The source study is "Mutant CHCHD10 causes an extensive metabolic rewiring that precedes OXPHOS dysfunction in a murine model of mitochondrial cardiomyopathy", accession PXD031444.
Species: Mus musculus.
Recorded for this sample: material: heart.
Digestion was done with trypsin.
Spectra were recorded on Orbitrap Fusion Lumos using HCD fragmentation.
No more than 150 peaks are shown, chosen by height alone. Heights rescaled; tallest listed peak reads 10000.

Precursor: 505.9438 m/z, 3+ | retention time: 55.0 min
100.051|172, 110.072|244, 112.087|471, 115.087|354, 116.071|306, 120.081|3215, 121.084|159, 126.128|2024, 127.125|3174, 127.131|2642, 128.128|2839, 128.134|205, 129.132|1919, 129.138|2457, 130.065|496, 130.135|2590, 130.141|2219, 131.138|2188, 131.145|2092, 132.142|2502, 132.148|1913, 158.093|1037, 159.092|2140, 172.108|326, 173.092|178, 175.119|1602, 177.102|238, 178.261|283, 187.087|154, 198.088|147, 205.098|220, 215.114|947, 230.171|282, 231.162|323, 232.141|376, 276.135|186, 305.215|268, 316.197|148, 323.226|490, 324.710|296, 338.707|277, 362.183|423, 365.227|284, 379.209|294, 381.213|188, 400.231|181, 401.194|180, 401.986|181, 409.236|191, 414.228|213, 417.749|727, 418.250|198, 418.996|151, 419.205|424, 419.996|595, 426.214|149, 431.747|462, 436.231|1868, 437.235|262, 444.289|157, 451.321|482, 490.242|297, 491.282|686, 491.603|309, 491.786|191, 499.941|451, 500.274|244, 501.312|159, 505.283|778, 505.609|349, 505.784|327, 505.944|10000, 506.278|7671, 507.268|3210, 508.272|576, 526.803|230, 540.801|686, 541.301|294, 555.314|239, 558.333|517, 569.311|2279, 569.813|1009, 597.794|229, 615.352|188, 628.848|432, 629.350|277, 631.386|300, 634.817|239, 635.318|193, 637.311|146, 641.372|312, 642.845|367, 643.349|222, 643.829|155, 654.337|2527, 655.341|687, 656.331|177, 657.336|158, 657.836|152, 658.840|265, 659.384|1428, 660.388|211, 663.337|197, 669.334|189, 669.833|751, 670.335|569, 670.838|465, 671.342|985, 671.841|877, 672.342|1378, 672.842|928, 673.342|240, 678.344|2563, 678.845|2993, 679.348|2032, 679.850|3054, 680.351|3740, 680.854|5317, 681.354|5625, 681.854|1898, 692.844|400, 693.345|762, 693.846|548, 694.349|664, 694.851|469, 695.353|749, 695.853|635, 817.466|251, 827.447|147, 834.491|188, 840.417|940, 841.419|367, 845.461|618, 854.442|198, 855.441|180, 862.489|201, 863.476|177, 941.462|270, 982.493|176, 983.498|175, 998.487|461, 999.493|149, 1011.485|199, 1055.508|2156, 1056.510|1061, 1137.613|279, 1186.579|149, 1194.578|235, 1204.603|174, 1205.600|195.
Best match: [+304.2071]-RGGTWFAGFGR
Confidence in the match: firm
Competing matches: none
Modifications: a TMTpro tag on the N-terminus
Chemical formula: C64[13C]7H103N19[15N]2O16
Precursor mass error: +1.9 ppm
Cleavages seen: 9 of 10
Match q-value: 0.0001
From protein: NADH dehydrogenase [ubiquinone] flavoprotein 1, mitochondrial (Ndufv1, Q91YT0)
Residues: 257-267
Organism: Mus musculus
Measured neutral mass: 1514.810 Da
Peak identities: 175.119 is y1, 232.141 is y2, 379.209 is y3, 436.231 is y4, 654.337 is y6, 840.417 is y7, 941.462 is y8, 998.487 is y9, 1055.508 is y10, 231.162 is b1++, 338.707 is b4++, 862.489 is b5, 431.747 is b5++, 540.801 is b7++, 1137.613 is b8, 569.311 is b8++, 642.845 is b9++, 158.093 is y1-NH3, 215.114 is y2-NH3, 362.183 is y3-NH3, 419.205 is y4-NH3, 490.242 is y5-NH3, 637.311 is y6-NH3, 501.312 is b2-NH3, 558.333 is b3-NH3, 659.384 is b4-NH3, 845.461 is b5-NH3, 834.491 is a5, 499.941 is p-H2O+++, 505.944 is p+++, 177.102 is int(GF-CO), 205.098 is int(GF), 276.135 is int(FAG), 112.087 is R-NH3 immonium, 120.081 is F immonium, 159.092 is W immonium, 305.215 is tag ion, 126.128 is reporter ion, 127.125 is reporter ion, 127.131 is reporter ion, 128.128 is reporter ion, 128.134 is reporter ion, 129.132 is reporter ion, 129.138 is reporter ion, 130.135 is reporter ion, 130.141 is reporter ion, 131.138 is reporter ion, 131.145 is reporter ion, 132.142 is reporter ion, 132.148 is reporter ion, 121.084 is F immonium isotope, 437.235 is y4 isotope, 500.274 is p-H2O+++ isotope, 506.278 is p+++ isotope, 541.301 is b7++ isotope, 569.813 is b8++ isotope, 643.349 is b9++ isotope, 655.341 is y6 isotope, 660.388 is b4-NH3 isotope, 841.419 is y7 isotope, 999.493 is y9 isotope, 1056.510 is y10 isotope